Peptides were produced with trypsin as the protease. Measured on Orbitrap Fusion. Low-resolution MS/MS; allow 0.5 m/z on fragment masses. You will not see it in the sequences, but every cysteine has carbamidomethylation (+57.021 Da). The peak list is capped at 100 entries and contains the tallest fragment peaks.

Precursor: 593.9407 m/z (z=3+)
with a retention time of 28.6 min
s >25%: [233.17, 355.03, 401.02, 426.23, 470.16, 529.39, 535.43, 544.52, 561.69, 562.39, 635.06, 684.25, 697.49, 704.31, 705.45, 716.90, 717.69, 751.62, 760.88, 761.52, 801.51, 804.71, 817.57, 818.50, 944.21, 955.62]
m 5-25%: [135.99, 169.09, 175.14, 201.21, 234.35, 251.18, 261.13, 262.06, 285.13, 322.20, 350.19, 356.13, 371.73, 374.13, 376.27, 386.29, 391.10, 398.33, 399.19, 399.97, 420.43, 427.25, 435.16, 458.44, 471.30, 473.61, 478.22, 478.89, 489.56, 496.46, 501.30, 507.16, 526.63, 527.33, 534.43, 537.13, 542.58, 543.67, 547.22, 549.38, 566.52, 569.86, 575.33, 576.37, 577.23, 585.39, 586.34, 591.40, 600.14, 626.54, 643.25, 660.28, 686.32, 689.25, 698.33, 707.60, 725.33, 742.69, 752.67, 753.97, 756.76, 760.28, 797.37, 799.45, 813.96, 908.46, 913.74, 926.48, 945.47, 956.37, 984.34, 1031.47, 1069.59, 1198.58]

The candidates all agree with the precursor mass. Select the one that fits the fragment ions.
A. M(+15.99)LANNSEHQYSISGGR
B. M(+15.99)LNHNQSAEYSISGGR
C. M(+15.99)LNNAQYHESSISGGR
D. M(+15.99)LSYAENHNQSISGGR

D, which is M(+15.99)LSYAENHNQSISGGR.

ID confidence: 99%
Marked peaks: {"135.99": "imm Y", "175.14": "y1", "233.17": "a2", "261.13": "b2", "376.27": "y4", "535.43": "y10^2", "576.37": "y6", "600.14": "y11^2", "704.31": "y7", "716.90": "y13^2", "818.50": "y8", "955.62": "y9", "1069.59": "y10", "1198.58": "y11"}